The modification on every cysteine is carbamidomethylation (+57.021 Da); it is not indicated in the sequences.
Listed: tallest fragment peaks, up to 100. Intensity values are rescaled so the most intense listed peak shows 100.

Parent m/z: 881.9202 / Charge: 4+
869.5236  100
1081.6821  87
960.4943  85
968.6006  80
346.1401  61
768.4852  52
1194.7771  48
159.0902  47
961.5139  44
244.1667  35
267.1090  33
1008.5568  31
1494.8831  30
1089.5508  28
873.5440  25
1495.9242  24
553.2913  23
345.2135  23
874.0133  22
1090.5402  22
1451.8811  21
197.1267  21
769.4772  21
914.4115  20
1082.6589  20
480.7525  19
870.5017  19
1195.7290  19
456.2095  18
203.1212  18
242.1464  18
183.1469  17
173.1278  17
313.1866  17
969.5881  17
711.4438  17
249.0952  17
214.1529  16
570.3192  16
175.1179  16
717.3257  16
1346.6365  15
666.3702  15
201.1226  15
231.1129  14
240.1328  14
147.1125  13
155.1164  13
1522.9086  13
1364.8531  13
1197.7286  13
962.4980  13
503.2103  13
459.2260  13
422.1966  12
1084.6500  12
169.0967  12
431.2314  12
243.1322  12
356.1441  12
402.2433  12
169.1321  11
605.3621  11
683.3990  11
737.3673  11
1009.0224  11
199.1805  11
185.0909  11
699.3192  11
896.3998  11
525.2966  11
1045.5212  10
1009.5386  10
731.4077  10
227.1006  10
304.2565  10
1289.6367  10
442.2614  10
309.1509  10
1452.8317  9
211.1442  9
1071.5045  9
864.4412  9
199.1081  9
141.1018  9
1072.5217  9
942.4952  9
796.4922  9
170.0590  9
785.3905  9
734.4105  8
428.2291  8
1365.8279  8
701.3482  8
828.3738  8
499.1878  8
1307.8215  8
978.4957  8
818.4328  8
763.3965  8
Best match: VMDLPTQEPALGTTCYASGWGSIEPEEFLTPK
Estimated confidence: 90%
Competing matches: nothing close
Modified residues: only the fixed ones; Chemical formula: C157H238N36O52S2; Calculated monoisotopic mass: 3523.6527 Da; Precursor error: -0.3 ppm; Explained intensity: 26%; Bonds covered: 13 of 31; Organism: Homo sapiens; Residues the ladder does not order: V1-M2, P5-Q7, P9-G21, S22-I23, P25-E26, F28-L29
What each peak is:
y1: 147.1125
y2: 244.1667
y3: 345.2135
y5: 605.3621
y6: 734.4105
y8: 960.4943
y8 2+: 480.7525
y9: 1089.5508
y11: 1289.6367
b2: 231.1129
b3: 346.1401
b4: 459.2260
b7: 785.3905
b8: 914.4115
y8-H2O: 942.4952
y9-NH3: 1072.5217
a2: 203.1212
a4: 431.2314
EPE internal: 356.1441
PTQE internal: 456.2095
PEEF internal: 503.2103
W immonium: 159.0902

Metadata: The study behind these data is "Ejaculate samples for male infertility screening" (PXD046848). Sample organism: Homo sapiens. The study compares the proteome of whole ejaculate with the proteomes of seminal plasma and spermatozoa separated from the same ejaculate. The aim is to judge whether ejaculate can serve as a simple specimen for protein markers of male fertility. Semen came from three healthy normozoospermic fertile donors; each fraction was measured by label-free shotgun proteomics with technical replicate injections. Conditions of this sample: material: whole ejaculate; clinical group: healthy normozoospermic fertile. The protein sample was treated with trypsin for digestion. Acquisition instrument: Q Exactive HF.